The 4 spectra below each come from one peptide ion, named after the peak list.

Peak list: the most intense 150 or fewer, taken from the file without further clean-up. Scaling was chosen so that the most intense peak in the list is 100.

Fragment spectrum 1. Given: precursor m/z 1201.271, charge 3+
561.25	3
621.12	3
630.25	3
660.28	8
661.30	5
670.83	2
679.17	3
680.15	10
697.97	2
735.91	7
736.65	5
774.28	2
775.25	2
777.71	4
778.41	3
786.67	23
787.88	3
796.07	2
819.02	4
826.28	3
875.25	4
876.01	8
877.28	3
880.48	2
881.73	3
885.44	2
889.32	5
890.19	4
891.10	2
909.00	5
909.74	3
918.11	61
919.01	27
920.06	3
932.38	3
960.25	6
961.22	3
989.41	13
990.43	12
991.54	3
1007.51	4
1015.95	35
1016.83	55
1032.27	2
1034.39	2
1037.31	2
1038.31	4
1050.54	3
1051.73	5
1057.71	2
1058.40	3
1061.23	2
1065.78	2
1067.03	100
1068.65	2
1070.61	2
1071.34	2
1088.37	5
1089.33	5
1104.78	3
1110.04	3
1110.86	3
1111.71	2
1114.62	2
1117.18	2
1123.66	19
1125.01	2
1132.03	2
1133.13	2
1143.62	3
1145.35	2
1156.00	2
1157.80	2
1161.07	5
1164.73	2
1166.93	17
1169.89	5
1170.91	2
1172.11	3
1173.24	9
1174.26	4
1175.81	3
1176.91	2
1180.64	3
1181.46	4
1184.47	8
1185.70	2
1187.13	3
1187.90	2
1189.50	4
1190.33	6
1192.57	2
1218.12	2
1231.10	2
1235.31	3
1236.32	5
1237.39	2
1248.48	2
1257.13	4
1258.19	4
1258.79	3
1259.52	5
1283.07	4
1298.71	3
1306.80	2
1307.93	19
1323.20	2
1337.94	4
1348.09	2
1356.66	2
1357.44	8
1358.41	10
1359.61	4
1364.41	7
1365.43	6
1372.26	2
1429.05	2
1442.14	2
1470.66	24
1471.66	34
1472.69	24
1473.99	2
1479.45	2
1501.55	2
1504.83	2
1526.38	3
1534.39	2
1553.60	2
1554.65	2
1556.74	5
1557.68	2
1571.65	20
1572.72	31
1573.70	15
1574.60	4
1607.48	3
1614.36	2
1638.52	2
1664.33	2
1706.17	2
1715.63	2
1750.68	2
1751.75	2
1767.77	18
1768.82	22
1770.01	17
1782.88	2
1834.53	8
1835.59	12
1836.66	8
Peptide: [+229.1629]-FLAVSQNPGDVLTPVPTGSQEFGAADQQDDLR [confident]
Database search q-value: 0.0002
Matched peaks: 918.11 y17++, 1015.95 y19++, 1471.66 y28++, 1470.66 b12, 1768.82 b15 isotope, 1571.65 b13, 1767.77 b15, 989.41 b7, 1184.47 b21++, 1834.53 y17, 660.28 b4, 1364.41 y12, 960.25 y8, 1365.43 y12 isotope, 889.32 y7, 1088.37 y10, 1556.74 y30++, 890.19 y7 isotope, 561.25 b3, 1235.31 y11, 961.22 y8 isotope, 1143.62 b9

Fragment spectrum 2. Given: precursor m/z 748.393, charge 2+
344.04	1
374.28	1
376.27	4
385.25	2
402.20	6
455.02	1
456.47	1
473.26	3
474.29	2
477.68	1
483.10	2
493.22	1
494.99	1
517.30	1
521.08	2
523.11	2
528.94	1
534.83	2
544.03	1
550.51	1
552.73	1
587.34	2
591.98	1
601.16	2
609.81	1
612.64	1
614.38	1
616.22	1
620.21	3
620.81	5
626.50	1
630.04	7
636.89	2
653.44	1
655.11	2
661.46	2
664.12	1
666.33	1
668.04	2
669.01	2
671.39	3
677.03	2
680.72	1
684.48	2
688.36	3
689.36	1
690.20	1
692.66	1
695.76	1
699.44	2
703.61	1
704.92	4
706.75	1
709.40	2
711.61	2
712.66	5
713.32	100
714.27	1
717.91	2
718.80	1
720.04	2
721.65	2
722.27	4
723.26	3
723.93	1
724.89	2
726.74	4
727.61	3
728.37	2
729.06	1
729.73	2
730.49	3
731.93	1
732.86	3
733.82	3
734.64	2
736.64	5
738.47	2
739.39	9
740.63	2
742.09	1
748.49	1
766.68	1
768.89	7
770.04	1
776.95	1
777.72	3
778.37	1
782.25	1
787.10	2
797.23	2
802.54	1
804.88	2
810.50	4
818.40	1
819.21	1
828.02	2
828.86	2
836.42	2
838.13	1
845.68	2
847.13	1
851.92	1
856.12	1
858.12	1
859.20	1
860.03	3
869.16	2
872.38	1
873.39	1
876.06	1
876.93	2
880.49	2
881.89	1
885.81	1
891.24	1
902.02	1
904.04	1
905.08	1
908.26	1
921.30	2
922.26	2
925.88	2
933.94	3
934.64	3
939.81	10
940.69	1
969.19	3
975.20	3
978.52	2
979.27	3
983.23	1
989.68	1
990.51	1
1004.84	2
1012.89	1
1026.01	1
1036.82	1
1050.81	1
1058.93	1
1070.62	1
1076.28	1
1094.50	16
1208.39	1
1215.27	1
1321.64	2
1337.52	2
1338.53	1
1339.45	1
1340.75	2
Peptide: [+229.1629]-GSFVEMVDNLR [fairly confident]
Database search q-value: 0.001
Matched peaks: 1094.50 b8, 739.39 p-H2O++, 402.20 y3, 620.21 b4, 1321.64 b10, 880.49 b6

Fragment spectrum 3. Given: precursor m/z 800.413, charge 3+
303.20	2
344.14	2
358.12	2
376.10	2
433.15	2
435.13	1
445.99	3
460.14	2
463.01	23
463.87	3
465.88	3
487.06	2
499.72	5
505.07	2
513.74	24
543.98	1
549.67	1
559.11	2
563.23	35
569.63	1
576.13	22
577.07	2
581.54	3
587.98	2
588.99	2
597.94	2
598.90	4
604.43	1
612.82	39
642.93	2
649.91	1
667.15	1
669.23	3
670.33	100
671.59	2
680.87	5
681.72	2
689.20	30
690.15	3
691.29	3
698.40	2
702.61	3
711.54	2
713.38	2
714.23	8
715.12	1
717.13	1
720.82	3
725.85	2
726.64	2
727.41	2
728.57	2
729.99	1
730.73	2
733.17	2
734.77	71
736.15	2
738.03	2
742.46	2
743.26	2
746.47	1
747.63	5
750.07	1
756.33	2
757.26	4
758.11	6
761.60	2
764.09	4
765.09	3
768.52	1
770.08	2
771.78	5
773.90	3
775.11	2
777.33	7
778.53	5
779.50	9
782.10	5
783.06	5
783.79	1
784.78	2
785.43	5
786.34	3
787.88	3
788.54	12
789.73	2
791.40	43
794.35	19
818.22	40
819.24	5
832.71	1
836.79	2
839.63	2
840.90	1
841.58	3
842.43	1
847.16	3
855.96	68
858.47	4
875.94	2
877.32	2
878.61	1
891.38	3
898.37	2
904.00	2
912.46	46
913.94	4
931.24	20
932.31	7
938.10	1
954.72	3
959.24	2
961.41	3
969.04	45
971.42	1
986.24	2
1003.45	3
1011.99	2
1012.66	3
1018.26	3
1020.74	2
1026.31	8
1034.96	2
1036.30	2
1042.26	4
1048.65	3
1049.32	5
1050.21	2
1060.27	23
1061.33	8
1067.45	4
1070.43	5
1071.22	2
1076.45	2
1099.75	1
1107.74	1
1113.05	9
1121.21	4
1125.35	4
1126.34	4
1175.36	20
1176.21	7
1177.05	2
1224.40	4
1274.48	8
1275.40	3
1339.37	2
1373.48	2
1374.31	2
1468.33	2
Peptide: [+229.1629]-RYYGGAEVVDEIELLC[+57.0215]QR [confident]
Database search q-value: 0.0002
Matched peaks: 670.33 b10++, 734.77 b11++, 855.96 b13++, 912.46 b14++, 969.04 b15++, 791.40 b12++, 818.22 y6, 612.82 b9++, 563.23 b8++, 689.20 y5, 513.74 b7++, 463.01 y3, 1060.27 y8, 576.13 y4, 931.24 y7, 1175.36 y9, 794.35 p-H2O+++, 1113.05 b17++, 1061.33 y8 isotope, 1026.31 b7, 1274.48 y10, 1176.21 y9 isotope, 932.31 y7 isotope, 819.24 y6 isotope, 1224.40 b9, 1125.35 b8, 445.99 y3-NH3, 690.15 y5 isotope, 463.87 y3 isotope, 1275.40 y10 isotope, 577.07 y4 isotope

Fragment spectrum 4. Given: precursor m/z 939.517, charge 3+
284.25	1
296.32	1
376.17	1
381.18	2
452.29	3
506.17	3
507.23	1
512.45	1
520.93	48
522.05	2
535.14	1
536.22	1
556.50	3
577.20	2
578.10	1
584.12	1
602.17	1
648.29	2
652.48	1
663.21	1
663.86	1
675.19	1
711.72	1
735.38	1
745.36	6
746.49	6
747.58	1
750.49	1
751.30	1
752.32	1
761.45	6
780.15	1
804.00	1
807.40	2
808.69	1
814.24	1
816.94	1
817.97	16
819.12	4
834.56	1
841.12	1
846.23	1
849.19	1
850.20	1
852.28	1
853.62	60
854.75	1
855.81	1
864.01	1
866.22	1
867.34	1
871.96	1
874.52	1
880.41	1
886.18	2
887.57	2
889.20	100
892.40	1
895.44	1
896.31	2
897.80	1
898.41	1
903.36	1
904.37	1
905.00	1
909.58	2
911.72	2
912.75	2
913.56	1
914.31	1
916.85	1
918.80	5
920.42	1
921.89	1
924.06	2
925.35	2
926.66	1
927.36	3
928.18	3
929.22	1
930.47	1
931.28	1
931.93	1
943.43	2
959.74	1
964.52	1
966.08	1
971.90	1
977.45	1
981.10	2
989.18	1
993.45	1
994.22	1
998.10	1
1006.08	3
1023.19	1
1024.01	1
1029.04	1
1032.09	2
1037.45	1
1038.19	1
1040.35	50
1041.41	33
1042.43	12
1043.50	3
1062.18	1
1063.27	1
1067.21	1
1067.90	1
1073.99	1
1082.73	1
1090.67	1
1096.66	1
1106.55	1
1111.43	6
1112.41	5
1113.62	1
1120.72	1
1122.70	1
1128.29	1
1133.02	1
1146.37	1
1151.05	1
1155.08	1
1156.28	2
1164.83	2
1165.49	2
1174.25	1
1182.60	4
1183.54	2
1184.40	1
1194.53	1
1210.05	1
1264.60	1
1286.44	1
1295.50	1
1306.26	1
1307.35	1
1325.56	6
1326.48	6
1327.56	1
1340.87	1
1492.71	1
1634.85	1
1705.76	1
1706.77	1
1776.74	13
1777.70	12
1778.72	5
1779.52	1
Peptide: [+229.1629]-AALVTELDPADPVLAAPPTPAAPFSR [fairly confident]
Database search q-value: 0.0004
Matched peaks: 889.20 b16++, 853.62 b15++, 1040.35 y10, 520.93 y10++, 1041.41 y10 isotope, 817.97 b14++, 1776.74 b16, 1777.70 b16 isotope, 1326.48 b11 isotope, 745.36 y7, 1325.56 b11, 761.45 b13++, 506.17 y4, 927.36 b7, 943.43 y9, 925.35 y9-H2O, 507.23 y4 isotope

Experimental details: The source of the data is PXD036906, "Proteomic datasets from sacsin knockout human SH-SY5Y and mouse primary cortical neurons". The sample was taken from Mus musculus. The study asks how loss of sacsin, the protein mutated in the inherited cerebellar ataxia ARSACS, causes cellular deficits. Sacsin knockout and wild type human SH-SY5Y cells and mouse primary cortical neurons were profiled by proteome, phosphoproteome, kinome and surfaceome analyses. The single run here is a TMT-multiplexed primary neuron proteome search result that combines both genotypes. Digest: trypsin. Dissociation method: CID. The fragment scans are low resolution (about ±0.5 m/z).